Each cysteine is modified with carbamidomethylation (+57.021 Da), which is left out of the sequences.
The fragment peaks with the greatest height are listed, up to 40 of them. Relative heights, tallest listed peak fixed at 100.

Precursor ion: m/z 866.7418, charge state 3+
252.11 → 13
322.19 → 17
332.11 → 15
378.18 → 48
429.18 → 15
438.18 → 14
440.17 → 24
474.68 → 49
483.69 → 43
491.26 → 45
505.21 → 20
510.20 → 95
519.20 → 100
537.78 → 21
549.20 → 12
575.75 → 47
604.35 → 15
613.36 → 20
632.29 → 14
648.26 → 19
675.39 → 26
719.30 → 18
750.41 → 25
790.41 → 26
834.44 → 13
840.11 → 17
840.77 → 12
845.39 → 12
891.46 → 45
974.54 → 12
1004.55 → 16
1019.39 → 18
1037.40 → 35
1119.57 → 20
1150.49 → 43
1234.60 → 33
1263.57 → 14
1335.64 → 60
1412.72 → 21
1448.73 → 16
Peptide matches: {"NHCHVACSALITDDLTDAIICAK": 0.99}
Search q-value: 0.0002 | Source protein: Lysozyme-like protein 1 (LOC101675016, M3YUE9) | Location: 92-114
Assignments:
mz,ion
378.18,y_3 +CAK
491.26,y_4 +I
604.35,y_5 +I
675.39,y_6 +A
790.41,y_7 +D
891.46,y_8 +T
1004.55,y_9 +L
1119.57,y_10 +D
1234.60,y_11 +D
1335.64,y_12 +T
1448.73,y_13 +I
252.11,b_2 +NH
549.20,b_4 +CH
648.26,b_5 +V
719.30,b_6 +A
440.17,b_7++ +C
483.69,b_8++ +S
1037.40,b_9 +A
519.20,b_9++
1150.49,b_10 +L
575.75,b_10++
1263.57,b_11 +I
632.29,b_11++
474.68,b_8-H2O++
1019.39,b_9-H2O
510.20,b_9-H2O++
332.11,int. TDD

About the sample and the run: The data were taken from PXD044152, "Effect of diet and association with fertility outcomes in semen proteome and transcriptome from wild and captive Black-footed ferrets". The specimen is from Mustela nigripes. Experimental condition: material: semen (pooled by diet group); method: C18 nanoLC 60 min, Orbitrap Exploris 480, data-dependent acquisition. The sample was digested using trypsin.